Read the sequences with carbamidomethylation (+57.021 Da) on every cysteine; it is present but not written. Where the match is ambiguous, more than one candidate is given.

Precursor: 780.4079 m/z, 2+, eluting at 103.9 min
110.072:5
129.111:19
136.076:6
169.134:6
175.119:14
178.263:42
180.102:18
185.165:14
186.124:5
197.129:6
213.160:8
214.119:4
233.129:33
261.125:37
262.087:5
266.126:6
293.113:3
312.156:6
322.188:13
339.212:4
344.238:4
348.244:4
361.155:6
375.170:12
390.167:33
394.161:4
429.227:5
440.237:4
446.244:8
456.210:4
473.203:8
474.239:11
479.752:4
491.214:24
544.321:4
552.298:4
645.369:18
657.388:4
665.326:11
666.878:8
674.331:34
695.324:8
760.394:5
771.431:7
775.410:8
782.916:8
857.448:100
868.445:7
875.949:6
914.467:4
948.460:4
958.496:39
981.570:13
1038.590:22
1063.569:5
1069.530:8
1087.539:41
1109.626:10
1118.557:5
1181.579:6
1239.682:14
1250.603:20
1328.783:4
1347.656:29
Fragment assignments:
175.119 y1
544.321 y5
645.369 y6
760.394 y7
857.448 y8
429.227 y8 2+
958.496 y9
479.752 y9 2+
1087.539 y10
1250.603 y11
1347.656 y12
674.331 y12 2+
213.160 b2
1069.530 y10-H2O
665.326 y12-H2O 2+
185.165 a2
233.129 int PY-CO
261.125 int PY
293.113 int YE
390.167 int PYE
394.161 int YET
491.214 int PYET
136.076 immonium Y
First choice: VLPYETPDTGLQAR
Reliability: 99%
Elemental formula: C69H110N18O23 | Calculated mass: 1558.7991 Da | Bond coverage: 9 of 13 | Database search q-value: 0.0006 | Protein: Galactosyltransferase protein (lpcA, Q2K5X3) | Species: Rhizobium etli

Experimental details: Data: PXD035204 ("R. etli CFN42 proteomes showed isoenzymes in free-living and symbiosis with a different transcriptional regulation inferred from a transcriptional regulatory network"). Sample source (organism): Rhizobium etli CFN 42. Sample conditions: strain: CFN42; material: free-living cells; setting: free-living culture; time: 6 h growth; medium: minimal medium with ammonium chloride and succinate. Proteins were digested with trypsin. Spectra were acquired by HCD fragmentation; the instrument was LTQ.